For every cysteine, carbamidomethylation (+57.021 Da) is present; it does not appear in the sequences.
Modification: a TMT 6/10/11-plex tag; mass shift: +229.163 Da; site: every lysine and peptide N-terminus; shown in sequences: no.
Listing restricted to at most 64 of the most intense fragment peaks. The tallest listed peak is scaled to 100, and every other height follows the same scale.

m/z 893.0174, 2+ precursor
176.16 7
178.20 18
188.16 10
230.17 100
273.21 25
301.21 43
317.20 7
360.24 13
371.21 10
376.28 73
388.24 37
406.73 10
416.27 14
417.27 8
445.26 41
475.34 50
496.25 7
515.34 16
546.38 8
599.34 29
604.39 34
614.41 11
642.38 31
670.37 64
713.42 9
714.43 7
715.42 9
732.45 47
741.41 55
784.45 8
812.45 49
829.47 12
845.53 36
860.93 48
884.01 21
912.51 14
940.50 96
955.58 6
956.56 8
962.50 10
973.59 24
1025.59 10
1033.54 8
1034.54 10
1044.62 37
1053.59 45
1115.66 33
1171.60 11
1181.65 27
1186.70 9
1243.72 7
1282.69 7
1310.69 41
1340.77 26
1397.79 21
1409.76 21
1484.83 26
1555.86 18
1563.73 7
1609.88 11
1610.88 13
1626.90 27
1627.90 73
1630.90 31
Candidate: ASGPGAAAQIQEVK
Conf.: confident, 99%
Could also be: none in contention
Molecular formula: C72[13C]8H135N19[15N]2O24 | Calculated monoisotopic mass: 1784.0198 Da | Precursor error: +0.3 ppm | Matched intensity: 76% | Bond coverage: 13 of 13 | From protein: Band 3 anion transport protein (Slc4a1, P04919) | Location: 762-775 | Taxon: Mus musculus | Neutral mass: 1784.020 Da
Fragment matches:
376.28	y1 +K
475.34	y2 +V
604.39	y3 +E
732.45	y4 +Q
845.53	y5 +I
973.59	y6 +Q
1044.62	y7 +A
1115.66	y8 +A
1186.70	y9 +A
1243.72	y10 +G
1340.77	y11 +P
1397.79	y12 +G
1484.83	y13 +S
301.21	b1 +A
388.24	b2 +S
445.26	b3 +G
599.34	b5 +PG
670.37	b6 +A
741.41	b7 +A
812.45	b8 +A
940.50	b9 +Q
1053.59	b10 +I
1181.65	b11 +Q
1310.69	b12 +E
1409.76	b13 +V
714.43	y4-H2O
715.42	y4-NH3
955.58	y6-H2O
956.56	y6-NH3
273.21	a1
360.24	a2
417.27	a3
642.38	a6
713.42	a7
784.45	a8
912.51	a9
1025.59	a10
1282.69	a12
884.01	p-H2O++
496.25	internal-PGAAAQ
230.17	whole tag

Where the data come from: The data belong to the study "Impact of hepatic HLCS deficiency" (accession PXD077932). The sample material stems from Mus musculus. The sample: run type: fraction series; material: liver; genotype: Hlcs floxed; time: 24 h fasted; tmt mix: eGFP-injected control and iCre-injected Hlcs liver knockout; fraction: 14. Digested with trypsin. Instrument: Orbitrap Fusion Lumos (fragmentation by HCD).